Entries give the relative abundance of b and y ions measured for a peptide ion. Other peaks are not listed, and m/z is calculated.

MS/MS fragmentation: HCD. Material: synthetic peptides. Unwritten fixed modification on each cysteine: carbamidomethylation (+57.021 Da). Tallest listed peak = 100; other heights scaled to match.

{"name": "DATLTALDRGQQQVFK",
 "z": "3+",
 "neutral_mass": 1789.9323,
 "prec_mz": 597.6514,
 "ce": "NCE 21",
 "mass_to_charge": [147.113, 187.071, 288.119, 401.203, 502.251, 553.291, 609.833, 645.352, 686.372, 695.875, 752.418, 802.941],
 "intensity": [3, 15, 19, 4, 4, 8, 15, 38, 3, 100, 52, 59],
 "annotation": ["y1", "b2", "b3", "b4", "b5", "y9 2+", "y10 2+", "y11 2+", "b7", "y12 2+", "y13 2+", "y14 2+"]}

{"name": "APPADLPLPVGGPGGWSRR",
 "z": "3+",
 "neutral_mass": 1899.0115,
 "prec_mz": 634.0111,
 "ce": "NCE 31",
 "mass_to_charge": [169.097, 175.119, 266.150, 337.187, 408.217, 452.214, 563.299, 565.298, 604.331, 619.841, 668.368, 724.910, 782.423, 817.942, 866.468, 914.995, 929.470, 1125.591, 1335.728],
 "intensity": [20, 3, 3, 1, 1, 1, 6, 2, 1, 1, 33, 39, 10, 10, 100, 1, 1, 1, 1],
 "annotation": ["b2", "y1", "b3", "b4", "y7 2+", "b5", "y11 2+", "b6", "y4", "y12 2+", "y13 2+", "y14 2+", "y15 2+", "y16 2+", "y17 2+", "y18 2+", "y9", "y11", "y13"]}

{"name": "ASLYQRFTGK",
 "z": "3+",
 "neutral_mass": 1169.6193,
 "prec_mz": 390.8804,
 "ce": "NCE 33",
 "mass_to_charge": [147.113, 159.076, 204.134, 272.160, 304.679, 305.182, 360.195, 368.709, 433.730, 450.240, 452.250, 506.782, 550.298, 608.352, 719.383, 736.410, 866.452, 899.473, 1012.557],
 "intensity": [37, 30, 43, 1, 2, 19, 10, 20, 2, 100, 11, 31, 20, 34, 26, 72, 6, 86, 1],
 "annotation": ["y1", "b2", "y2", "b3", "y5 2+", "y3", "b6 2+", "y6 2+", "b7 2+", "y7 2+", "y4", "y8 2+", "y9 2+", "y5", "b6", "y6", "b7", "y7", "y8"]}